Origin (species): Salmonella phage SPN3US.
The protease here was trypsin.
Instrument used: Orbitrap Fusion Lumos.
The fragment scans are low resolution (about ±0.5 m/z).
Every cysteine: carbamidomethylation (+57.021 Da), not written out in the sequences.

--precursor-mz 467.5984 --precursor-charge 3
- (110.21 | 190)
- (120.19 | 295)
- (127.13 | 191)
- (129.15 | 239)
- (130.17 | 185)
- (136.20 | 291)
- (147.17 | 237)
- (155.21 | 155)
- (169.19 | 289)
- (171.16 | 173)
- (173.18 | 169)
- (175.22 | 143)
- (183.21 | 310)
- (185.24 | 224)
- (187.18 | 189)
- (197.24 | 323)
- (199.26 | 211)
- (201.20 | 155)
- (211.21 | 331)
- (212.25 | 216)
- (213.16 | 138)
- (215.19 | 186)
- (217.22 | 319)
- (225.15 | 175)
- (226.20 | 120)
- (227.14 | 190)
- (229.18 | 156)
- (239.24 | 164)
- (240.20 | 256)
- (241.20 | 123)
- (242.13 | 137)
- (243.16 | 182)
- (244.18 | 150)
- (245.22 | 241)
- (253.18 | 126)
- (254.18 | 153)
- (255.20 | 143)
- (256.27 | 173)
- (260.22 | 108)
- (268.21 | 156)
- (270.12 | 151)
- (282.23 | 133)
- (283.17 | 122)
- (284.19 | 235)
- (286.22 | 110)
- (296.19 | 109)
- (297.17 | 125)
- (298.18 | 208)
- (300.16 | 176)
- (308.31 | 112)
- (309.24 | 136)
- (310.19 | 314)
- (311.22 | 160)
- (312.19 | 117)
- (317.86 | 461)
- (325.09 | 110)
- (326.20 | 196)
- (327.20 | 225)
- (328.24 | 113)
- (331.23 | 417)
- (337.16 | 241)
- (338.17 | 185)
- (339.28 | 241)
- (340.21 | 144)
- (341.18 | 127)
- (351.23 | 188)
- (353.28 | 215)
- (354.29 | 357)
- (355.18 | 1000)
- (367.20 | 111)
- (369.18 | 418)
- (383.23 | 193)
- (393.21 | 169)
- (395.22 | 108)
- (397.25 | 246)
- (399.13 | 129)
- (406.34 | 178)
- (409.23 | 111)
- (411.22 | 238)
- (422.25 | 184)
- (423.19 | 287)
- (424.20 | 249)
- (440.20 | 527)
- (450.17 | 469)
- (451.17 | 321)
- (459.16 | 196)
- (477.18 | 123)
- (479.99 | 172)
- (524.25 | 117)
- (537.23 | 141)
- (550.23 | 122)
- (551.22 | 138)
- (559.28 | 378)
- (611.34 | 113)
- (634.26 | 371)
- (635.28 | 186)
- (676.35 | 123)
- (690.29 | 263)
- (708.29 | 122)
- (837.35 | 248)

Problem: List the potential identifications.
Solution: GDPVLTLAPLSW[Trp->Kynurenin]K, fairly high, 90%

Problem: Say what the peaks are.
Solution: 317.86 = y5++, 369.18 = b4, 634.26 = y5, 337.16 = y2, 147.17 = y1, 353.28 = y6++, 635.28 = y5 M+1, 173.18 = b2, 270.12 = b3, 537.23 = y4

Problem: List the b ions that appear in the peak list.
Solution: b2, b3 and b4.

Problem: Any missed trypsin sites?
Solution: No site was missed.

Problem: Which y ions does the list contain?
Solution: y1, y2, y4, y5 and y6.